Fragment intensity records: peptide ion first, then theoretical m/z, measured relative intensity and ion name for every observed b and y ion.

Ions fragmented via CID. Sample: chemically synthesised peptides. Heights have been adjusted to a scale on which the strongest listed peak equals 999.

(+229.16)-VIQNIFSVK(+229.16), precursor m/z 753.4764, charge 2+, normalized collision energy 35
[329.239,490] <b1>,
[376.276,500] <y1>,
[442.323,350] <b2>,
[475.344,200] <y2>,
[562.376,480] <y3>,
[570.381,360] <b3>,
[684.424,609] <b4>,
[709.445,999] <y4>,
[797.508,599] <b5>,
[822.529,330] <y5>,
[936.572,490] <y6>,
[944.577,390] <b6>,
[1031.609,250] <b7>,
[1064.630,519] <y7>,
[1130.677,140] <b8>,
[1177.714,729] <y8>

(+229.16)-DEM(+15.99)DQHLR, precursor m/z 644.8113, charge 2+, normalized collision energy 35
[288.203,20] <y2>,
[345.197,120] <b1>,
[408.195,20] <y6²⁺>,
[425.262,30] <y3>,
[474.240,90] <b2>,
[501.213,50] <b6²⁺>,
[553.320,999] <y4>,
[557.755,60] <b7²⁺>,
[621.275,50] <b3>,
[668.347,10] <y5>,
[736.302,649] <b4>,
[815.383,50] <y6>,
[864.361,30] <b5>,
[944.425,90] <y7>,
[1001.420,30] <b6>,
[1114.504,70] <b7>

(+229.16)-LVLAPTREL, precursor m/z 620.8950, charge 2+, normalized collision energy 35
[343.254,480] <b1>,
[343.695,60] <y6²⁺>,
[400.237,40] <y7²⁺>,
[417.246,20] <y3>,
[442.323,509] <b2>,
[490.826,519] <b7²⁺>,
[518.293,10] <y4>,
[555.407,999] <b3>,
[615.346,190] <y5>,
[626.444,420] <b4>,
[686.383,370] <y6>,
[799.467,599] <y7>,
[824.544,100] <b6>,
[898.536,659] <y8>

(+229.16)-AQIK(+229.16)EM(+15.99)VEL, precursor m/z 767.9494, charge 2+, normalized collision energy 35
[301.207,79] <b1>,
[429.266,136] <b2>,
[450.308,125] <b4²⁺>,
[514.829,511] <b5²⁺>,
[542.350,125] <b3>,
[588.347,352] <b6²⁺>,
[636.291,11] <y5>,
[637.881,545] <b7²⁺>,
[702.402,999] <b8²⁺>,
[899.608,57] <b4>,
[993.549,102] <y6>,
[1028.651,57] <b5>,
[1106.633,45] <y7>,
[1234.691,68] <y8>

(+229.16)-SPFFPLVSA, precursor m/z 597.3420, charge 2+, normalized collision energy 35
[177.087,62] <y2>,
[276.155,125] <y3>,
[486.292,687] <y5>,
[561.323,125] <b3>,
[633.361,62] <y6>,
[708.392,999] <b4>,
[918.529,624] <b6>,
[1017.597,500] <b7>

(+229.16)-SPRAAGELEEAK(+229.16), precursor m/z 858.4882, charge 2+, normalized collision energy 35
[317.202,180] <b1>,
[376.276,460] <y1>,
[414.255,20] <b2>,
[447.313,879] <y2>,
[449.751,40] <b7²⁺>,
[506.293,20] <b8²⁺>,
[570.356,260] <b3>,
[570.814,120] <b9²⁺>,
[573.814,10] <y9²⁺>,
[576.355,749] <y3>,
[635.335,210] <b10²⁺>,
[641.393,70] <b4>,
[651.864,60] <y10²⁺>,
[670.854,130] <b11²⁺>,
[700.391,839] <y11²⁺>,
[705.398,230] <y4>,
[712.430,110] <b5>,
[769.452,150] <b6>,
[818.482,879] <y5>,
[898.494,739] <b7>,
[947.525,70] <y6>,
[1004.546,210] <y7>,
[1011.578,170] <b8>,
[1075.583,270] <y8>,
[1140.621,829] <b9>,
[1146.620,519] <y9>,
[1269.664,999] <b10>,
[1302.721,20] <y10>,
[1340.701,320] <b11>,
[1399.774,150] <y11>

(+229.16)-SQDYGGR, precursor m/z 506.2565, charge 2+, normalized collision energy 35
[175.119,30] <y1>,
[289.162,20] <y3>,
[317.202,20] <b1>,
[445.261,40] <b2>,
[452.225,919] <y4>,
[560.288,999] <b3>,
[567.252,10] <y5>,
[695.311,10] <y6>,
[723.351,40] <b4>,
[780.373,30] <b5>,
[837.394,90] <b6>

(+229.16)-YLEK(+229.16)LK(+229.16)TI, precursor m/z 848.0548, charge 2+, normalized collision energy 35
[393.234,210] <b1>,
[496.813,60] <b4²⁺>,
[506.318,150] <b2>,
[530.878,310] <y5²⁺>,
[553.355,50] <b5²⁺>,
[590.407,270] <y3>,
[595.400,70] <y6²⁺>,
[635.360,270] <b3>,
[651.942,150] <y7²⁺>,
[703.492,210] <y4>,
[731.984,999] <b6²⁺>,
[782.508,609] <b7²⁺>,
[992.618,240] <b4>,
[1060.749,260] <y5>,
[1105.702,190] <b5>,
[1189.792,240] <y6>,
[1302.876,250] <y7>

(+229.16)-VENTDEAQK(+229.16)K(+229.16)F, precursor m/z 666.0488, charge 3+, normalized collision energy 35
[329.239,60] <b1>,
[440.805,50] <y3²⁺>,
[458.281,100] <b2>,
[504.834,40] <y4²⁺>,
[523.344,90] <y2>,
[540.352,380] <y5²⁺>,
[572.324,50] <b3>,
[604.874,999] <y6²⁺>,
[673.372,20] <b4>,
[712.911,50] <y8²⁺>,
[737.401,100] <b9²⁺>,
[769.933,180] <y9²⁺>,
[788.399,539] <b5>,
[834.454,300] <y10²⁺>,
[880.602,40] <y3>,
[916.030,10] <b10²⁺>,
[917.441,130] <b6>,
[988.478,40] <b7>,
[1008.661,10] <y4>,
[1079.698,10] <y5>,
[1116.537,20] <b8>,
[1208.740,10] <y6>